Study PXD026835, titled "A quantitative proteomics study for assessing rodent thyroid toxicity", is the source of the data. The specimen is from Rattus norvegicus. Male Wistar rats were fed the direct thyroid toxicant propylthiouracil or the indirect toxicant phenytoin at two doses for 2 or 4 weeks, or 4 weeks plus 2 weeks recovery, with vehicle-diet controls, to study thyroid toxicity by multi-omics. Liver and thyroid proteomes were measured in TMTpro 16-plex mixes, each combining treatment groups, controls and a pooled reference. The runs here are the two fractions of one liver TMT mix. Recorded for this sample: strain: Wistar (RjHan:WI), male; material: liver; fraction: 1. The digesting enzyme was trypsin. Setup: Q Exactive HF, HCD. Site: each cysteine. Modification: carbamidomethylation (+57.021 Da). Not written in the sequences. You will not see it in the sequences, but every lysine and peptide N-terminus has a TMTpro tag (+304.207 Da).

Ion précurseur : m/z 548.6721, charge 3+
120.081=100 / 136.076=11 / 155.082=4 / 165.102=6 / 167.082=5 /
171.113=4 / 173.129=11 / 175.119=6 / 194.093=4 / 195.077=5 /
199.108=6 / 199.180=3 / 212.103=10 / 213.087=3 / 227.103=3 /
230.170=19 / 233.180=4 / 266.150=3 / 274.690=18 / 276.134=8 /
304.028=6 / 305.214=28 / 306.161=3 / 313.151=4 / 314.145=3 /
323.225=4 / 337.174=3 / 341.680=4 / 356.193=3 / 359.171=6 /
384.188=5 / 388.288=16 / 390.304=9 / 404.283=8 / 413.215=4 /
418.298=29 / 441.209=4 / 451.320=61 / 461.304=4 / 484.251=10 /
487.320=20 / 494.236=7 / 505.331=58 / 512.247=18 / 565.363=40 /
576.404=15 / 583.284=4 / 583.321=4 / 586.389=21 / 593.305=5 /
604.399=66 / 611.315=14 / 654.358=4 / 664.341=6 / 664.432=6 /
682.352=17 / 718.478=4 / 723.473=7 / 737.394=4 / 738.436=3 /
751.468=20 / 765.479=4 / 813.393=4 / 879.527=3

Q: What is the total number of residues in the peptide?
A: Number of residues: 9.

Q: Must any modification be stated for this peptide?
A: The answer is no.

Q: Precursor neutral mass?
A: Neutral mass: 1642.994 Da; formula: (m/z − 1.00728) × 3.

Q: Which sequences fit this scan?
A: LSVFQTVNK - 99%

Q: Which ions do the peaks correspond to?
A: 120.081 immonium F; 604.399 b3; 451.320 y1; 505.331 b2; 565.363 y2; 418.298 b1; 305.214 cleaved tag; 586.389 b3-H2O; 487.320 b2-H2O; 751.468 b4; 576.404 a3; 390.304 a1; 276.134 FQ internal; 723.473 a4; 664.432 y3; 765.479 y4; 879.527 b5